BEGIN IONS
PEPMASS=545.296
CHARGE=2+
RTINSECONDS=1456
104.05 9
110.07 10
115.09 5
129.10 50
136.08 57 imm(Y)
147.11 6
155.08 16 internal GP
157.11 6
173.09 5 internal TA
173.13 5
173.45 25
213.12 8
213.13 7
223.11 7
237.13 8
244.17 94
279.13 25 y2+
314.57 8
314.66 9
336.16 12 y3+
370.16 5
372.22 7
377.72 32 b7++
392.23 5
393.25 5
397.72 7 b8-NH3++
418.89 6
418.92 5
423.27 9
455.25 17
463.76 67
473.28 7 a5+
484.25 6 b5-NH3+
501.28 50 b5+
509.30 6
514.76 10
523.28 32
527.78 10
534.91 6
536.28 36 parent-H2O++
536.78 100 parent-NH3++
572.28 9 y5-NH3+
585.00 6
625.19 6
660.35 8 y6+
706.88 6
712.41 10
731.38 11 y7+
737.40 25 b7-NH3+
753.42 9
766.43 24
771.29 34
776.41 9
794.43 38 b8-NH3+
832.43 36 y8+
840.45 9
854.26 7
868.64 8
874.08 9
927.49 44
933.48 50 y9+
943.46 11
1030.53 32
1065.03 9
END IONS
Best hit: RTTAAPRGPY
Confidence: near certain
Calculated mass: 1088.5727 Da
Explained intensity: 44%
Backbone bonds with an ion: 7 of 9
Source protein: Transmembrane protein 132A (TMEM132A, Q24JP5)
Protein positions: 8-17
Protein's organism: Homo sapiens
Observed mass: 1088.577 Da
Order not fixed by the main ion series: P6-R7, P9-Y10

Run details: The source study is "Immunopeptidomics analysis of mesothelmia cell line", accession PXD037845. The sample material stems from Homo sapiens. No digest: the peptides were measured without adding a protease. Instrument = Orbitrap Fusion.